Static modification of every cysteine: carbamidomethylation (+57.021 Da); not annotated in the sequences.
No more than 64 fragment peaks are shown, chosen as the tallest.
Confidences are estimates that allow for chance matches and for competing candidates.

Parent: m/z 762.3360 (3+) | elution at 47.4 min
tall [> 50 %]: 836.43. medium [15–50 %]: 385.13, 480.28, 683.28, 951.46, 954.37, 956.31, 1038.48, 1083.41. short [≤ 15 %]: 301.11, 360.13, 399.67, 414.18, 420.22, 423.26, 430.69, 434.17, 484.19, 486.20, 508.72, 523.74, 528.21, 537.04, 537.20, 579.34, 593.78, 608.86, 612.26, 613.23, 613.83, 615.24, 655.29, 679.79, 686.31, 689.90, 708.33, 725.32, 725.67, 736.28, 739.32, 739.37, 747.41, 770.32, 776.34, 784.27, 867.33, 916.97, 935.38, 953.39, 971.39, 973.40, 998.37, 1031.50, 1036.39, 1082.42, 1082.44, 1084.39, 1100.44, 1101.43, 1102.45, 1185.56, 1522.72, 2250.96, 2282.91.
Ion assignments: 423.26 is y3 +IYK; 480.28 is y4 +G; 579.34 is y5 +V; 739.37 is y6 +C; 836.43 is y7 +P; 951.46 is y8 +D; 1038.48 is y9 +S; 1185.56 is y10 +F; 385.13 is b3 +SCH; 484.19 is b4 +V; 612.26 is b5 +Q; 683.28 is b6 +A; 770.32 is b7 +S; 971.39 is b9 +NS; 486.20 is b9^2+; 1100.44 is b10 +E; 867.33 is b8-17; 434.17 is b8-17^2+; 953.39 is b9-18; 954.37 is b9-17; 1082.44 is b10-18; 1083.41 is b10-17; 615.24 is b11-18^2+; 655.29 is a6; 414.18 is int. PCVG
Assignment: SCHVQASNSEFSDPCVGIYK (confidence 99%)
Chemical formula: C96H145N27O34S2
Matched intensity: 62%
Bonds covered: 14 of 19
Precursor neutral mass: 2283.986 Da

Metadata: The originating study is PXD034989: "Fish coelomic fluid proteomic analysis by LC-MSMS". The proteins were cleaved with trypsin. The mass spectrometer was timsTOF Pro.